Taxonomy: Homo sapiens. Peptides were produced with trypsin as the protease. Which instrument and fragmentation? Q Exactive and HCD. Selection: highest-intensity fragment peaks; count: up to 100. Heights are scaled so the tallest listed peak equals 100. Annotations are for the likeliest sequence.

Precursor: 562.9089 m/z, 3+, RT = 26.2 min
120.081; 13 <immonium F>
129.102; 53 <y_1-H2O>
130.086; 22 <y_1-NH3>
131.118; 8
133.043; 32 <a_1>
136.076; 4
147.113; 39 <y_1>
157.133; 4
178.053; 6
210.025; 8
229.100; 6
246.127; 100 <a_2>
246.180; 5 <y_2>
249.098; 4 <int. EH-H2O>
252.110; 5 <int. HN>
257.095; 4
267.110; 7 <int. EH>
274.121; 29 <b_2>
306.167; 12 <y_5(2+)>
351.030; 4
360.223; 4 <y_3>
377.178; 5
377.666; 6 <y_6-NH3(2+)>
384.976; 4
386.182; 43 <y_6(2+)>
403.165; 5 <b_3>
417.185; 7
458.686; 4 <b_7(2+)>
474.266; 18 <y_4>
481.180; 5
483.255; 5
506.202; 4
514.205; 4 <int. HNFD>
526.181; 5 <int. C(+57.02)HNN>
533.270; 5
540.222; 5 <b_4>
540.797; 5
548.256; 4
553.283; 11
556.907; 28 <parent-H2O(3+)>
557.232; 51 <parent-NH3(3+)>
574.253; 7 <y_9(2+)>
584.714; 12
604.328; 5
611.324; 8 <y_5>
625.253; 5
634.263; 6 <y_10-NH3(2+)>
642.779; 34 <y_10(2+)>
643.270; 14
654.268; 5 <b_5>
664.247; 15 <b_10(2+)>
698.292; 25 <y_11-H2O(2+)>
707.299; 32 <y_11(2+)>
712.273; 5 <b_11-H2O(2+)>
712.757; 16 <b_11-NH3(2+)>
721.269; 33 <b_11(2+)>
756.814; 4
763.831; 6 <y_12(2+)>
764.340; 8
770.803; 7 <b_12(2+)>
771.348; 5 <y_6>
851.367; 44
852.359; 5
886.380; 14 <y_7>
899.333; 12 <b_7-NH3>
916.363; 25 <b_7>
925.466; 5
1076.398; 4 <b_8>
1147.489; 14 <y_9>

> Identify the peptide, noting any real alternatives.
1. C(+57.02)LEHNFDC(+57.02)HNNVK, probability 0.99

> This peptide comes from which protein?
Zinc finger protein 569 (ZNF569, Q5MCW4), residues 145 to 157.

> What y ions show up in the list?
y1, y2, y3, y4, y5, y6, y7, y9, y10, y11 and y12.

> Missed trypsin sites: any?
Zero.